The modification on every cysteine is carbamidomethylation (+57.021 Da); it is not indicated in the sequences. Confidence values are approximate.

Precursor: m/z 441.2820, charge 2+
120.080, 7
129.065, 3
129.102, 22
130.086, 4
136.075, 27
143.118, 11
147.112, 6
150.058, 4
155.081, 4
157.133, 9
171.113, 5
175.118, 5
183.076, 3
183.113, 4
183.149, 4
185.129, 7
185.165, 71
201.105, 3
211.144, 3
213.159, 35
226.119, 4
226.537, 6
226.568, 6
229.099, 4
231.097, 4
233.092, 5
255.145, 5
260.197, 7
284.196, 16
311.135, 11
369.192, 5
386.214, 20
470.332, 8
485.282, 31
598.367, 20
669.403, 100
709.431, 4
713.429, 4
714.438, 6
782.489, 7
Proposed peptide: VIAIVGGPR
P(correct): 99%
Modified residues: none
Formula: C40H72N12O10
Precursor mass error: +0.0 ppm
Matched intensity: 66%
Bonds covered: 6 of 8
Matched peaks:
| m/z | ion |
|---|---|
| 175.118 | y_1 |
| 386.214 | y_4 |
| 485.282 | y_5 |
| 598.367 | y_6 |
| 669.403 | y_7 |
| 782.489 | y_8 |
| 213.159 | b_2 |
| 284.196 | b_3 |
| 255.145 | y_2-NH3 |
| 369.192 | y_4-NH3 |
| 185.165 | a_2 |
| 155.081 | internal GP |
| 157.133 | internal IA-CO |
| 185.129 | internal IA |

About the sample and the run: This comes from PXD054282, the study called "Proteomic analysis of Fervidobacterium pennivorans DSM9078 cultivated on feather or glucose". organism=Fervidobacterium pennivorans DSM 9078. Sample conditions: strain: DSM 9078; genome: CP003260. enzyme=trypsin. Note that the instrument was Orbitrap Exploris 480.